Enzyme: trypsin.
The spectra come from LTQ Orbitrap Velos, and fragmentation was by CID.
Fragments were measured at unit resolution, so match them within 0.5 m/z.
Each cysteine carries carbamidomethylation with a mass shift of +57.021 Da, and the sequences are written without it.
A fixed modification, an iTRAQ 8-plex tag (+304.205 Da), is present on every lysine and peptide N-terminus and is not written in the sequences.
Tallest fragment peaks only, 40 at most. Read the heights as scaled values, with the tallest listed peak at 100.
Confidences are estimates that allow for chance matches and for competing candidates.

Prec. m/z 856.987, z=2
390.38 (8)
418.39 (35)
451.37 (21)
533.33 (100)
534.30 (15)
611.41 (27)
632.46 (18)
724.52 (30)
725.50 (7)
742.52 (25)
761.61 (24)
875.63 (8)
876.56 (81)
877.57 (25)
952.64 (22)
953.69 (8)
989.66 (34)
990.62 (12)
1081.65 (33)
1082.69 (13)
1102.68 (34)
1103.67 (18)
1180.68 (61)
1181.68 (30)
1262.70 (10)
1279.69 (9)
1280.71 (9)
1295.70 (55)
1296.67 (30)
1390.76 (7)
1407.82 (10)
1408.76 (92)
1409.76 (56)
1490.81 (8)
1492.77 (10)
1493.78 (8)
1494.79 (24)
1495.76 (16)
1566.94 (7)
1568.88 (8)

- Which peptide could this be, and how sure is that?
  IDVEDILCK (confidence 0.99)

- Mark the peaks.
  390.38 a1, 418.39 b1, 451.37 y1, 533.33 b2, 534.30 b2 iso1, 611.41 y2, 632.46 b3, 724.52 y3, 725.50 y3 iso1, 761.61 b4, 876.56 b5, 877.57 b5 iso1, 952.64 y5, 953.69 y5 iso1, 989.66 b6, 990.62 b6 iso1, 1081.65 y6, 1082.69 y6 iso1, 1102.68 b7, 1103.67 b7 iso1, 1180.68 y7, 1181.68 y7 iso1, 1262.70 b8, 1295.70 y8, 1296.67 y8 iso1

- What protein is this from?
  TBC1 domain family, member 15 (Tbc1d15, F7EZ89, Rattus norvegicus), residues 598 to 606.

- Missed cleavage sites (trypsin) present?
  No, none.